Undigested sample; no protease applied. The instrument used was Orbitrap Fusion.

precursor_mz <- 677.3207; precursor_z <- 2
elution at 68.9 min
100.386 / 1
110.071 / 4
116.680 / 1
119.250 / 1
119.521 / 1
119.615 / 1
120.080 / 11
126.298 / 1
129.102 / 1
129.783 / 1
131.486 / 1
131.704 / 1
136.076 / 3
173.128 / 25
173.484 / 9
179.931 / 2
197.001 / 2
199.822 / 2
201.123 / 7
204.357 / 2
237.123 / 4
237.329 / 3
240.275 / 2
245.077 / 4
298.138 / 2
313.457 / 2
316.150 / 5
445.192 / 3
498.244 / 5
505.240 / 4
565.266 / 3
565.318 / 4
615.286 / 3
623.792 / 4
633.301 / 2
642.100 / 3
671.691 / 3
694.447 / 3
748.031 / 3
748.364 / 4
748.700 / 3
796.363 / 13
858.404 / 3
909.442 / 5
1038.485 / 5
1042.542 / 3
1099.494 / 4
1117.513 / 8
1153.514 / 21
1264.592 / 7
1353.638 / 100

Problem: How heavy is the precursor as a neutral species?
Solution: A neutral mass of 1352.627 Da follows from (m/z − 1.00728) × 2.

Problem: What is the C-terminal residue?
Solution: A, alanine.

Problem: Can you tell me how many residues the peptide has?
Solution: Residue count: 12.

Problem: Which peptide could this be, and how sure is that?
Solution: {"SLDEIYHTGTFA": "99%"}

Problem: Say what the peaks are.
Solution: 237.123 y2, 633.301 y6, 796.363 y7, 909.442 y8, 1038.485 y9, 1153.514 y10, 201.123 b2, 316.150 b3, 445.192 b4, 858.404 b7, 1117.513 b10, 1264.592 b11, 615.286 y6-H2O, 298.138 b3-H2O, 1099.494 b10-H2O, 623.792 b11-H2O^2+, 173.128 a2, 1353.638 p, 245.077 int DE, 110.071 Imm-H, 120.080 Imm-F, 136.076 Imm-Y